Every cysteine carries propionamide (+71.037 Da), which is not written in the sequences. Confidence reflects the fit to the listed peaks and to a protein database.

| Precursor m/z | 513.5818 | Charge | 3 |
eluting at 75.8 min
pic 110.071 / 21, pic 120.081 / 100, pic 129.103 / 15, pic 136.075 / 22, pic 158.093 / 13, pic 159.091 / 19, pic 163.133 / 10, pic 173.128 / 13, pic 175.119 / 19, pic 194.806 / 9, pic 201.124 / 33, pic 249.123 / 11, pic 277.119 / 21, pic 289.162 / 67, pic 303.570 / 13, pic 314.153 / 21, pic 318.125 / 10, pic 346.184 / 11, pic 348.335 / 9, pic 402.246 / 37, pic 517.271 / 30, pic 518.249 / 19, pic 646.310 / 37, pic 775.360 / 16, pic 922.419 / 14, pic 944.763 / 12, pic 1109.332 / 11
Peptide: VTMWVFEEDIGGR
How sure: confident
Chemical formula: C69H103N17O21S
Matched intensity: 78%
Cleavages seen: 9 of 12
Observed mass: 1537.724 Da
Residues the ladder does not order: V1-T2, M3-W4
Interpreted peaks:
pic 110.071 / 21 unassigned, pic 120.081 / 100 F immonium, pic 129.103 / 15 unassigned, pic 136.075 / 22 unassigned, pic 158.093 / 13 y1-NH3+, pic 159.091 / 19 W immonium, pic 163.133 / 10 unassigned, pic 173.128 / 13 a2+, pic 175.119 / 19 y1+, pic 194.806 / 9 unassigned, pic 201.124 / 33 b2+, pic 249.123 / 11 internal-FE-CO, pic 277.119 / 21 internal-FE, pic 289.162 / 67 y3+, pic 303.570 / 13 unassigned, pic 314.153 / 21 b3-H2O+, pic 318.125 / 10 internal-MW, pic 346.184 / 11 unassigned, pic 348.335 / 9 unassigned, pic 402.246 / 37 y4+, pic 517.271 / 30 y5+, pic 518.249 / 19 b4+, pic 646.310 / 37 y6+, pic 775.360 / 16 y7+, pic 922.419 / 14 y8+, pic 944.763 / 12 unassigned, pic 1109.332 / 11 unassigned

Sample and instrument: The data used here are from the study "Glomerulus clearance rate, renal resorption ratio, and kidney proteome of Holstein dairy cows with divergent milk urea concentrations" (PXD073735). In terms of species, the sample is from Bos taurus. Experimental condition: strain: German Holstein; material: kidney cortex and medulla; medium: total mixed ration, 15% crude protein. Peptides were generated by digestion with trypsin. Spectrometer: Q Exactive HF.